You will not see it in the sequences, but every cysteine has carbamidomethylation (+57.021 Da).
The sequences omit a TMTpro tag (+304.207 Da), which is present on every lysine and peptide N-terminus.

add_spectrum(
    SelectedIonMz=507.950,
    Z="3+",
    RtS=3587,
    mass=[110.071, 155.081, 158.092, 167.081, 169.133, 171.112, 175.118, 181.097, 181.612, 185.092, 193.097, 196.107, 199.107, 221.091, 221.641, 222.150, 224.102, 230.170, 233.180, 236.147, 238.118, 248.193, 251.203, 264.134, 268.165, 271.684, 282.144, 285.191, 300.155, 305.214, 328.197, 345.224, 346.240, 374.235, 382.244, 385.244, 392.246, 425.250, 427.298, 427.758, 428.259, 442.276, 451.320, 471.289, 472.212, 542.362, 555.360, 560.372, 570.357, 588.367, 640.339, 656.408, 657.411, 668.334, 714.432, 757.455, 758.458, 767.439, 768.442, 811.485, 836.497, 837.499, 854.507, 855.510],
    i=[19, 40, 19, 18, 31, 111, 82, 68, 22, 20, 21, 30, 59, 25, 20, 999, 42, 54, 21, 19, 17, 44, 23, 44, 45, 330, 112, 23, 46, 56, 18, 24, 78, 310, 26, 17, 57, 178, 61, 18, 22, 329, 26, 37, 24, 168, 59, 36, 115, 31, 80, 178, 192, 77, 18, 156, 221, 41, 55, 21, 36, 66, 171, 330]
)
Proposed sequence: S[Phospho]PVPTTLPGLR
Confidence: high
Next best: -
Modifications: phosphorylation on S1 | Molecular formula: C59[13C]7H114N15[15N]2O21P | Intensity explained: 33% | Bond coverage: 8 of 10 | Source protein: Tensin-2 (TNS2, Q63HR2) | Residues: 1003-1013 | Protein's organism: Homo sapiens | Order taken from the database: P2-V3, G9-L10
What each peak is: 442.276: y4+, 656.408: y6+, 425.250: y4-NH3+, 854.507: y8+, 757.455: y7+, 570.357: b3-H3PO4+, 282.144: int PTT-H2O, 175.118: y1+, 640.339: a3+, 668.334: b3+, 555.360: y5+, 305.214: intact tag, 300.155: int PTT, 268.165: int LPG, 471.289: b2-H3PO4+, 836.497: y8-H2O+, 345.224: y3+, 472.212: b1+, 221.641: y4++, 158.092: y1-NH3+, 328.197: y3-NH3+, 427.758: y8++

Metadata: The sample was taken from Homo sapiens. The sample: strain: RPE1; material: cells; tmt mix: wild type and Cdh1 mutant, barasertib and untreated. Digest: trypsin. How were the spectra acquired? On Orbitrap Eclipse, using HCD.